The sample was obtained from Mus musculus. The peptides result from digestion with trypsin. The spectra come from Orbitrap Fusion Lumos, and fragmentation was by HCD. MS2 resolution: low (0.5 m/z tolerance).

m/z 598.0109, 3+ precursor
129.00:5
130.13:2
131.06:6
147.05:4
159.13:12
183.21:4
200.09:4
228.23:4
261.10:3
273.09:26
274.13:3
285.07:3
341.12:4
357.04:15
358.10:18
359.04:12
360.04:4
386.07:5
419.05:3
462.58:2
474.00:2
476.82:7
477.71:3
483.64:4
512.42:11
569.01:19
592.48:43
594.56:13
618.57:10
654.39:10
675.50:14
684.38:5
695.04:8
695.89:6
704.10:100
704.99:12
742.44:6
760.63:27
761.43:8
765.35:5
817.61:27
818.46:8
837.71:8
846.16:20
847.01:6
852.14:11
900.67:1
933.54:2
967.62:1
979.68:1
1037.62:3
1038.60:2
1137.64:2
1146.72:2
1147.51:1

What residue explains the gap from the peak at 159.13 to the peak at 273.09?
The step is 113.96; asparagine (N) has residue mass 114.04 and matches it.

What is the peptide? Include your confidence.
TGNLGNVVHIERLKNK, 99%

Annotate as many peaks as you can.
mz,ion
129.00,y1-H2O
147.05,y1
159.13,b2
261.10,y2
273.09,b3
358.10,a4
386.07,b4
569.01,y9++
618.57,y10++
675.50,y11++
695.04,y12-H2O++
704.10,y12++
760.63,y13++
817.61,y14++
846.16,y15++
900.67,y7
1037.62,y8
1038.60,y8 13C

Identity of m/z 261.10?
At m/z 261.10: y2, corresponding to the last 2 residues (NK), charge 1+.

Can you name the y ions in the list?
y1, y2, y7, y8, y9, y10, y11, y12, y13, y14 and y15.

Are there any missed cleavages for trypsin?
Yes: after R12 and K14 (2 in all).

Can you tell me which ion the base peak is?
The signal at m/z 704.10 corresponds to y12++, namely the last 12 residues (GNVVHIERLKNK), charge 2+.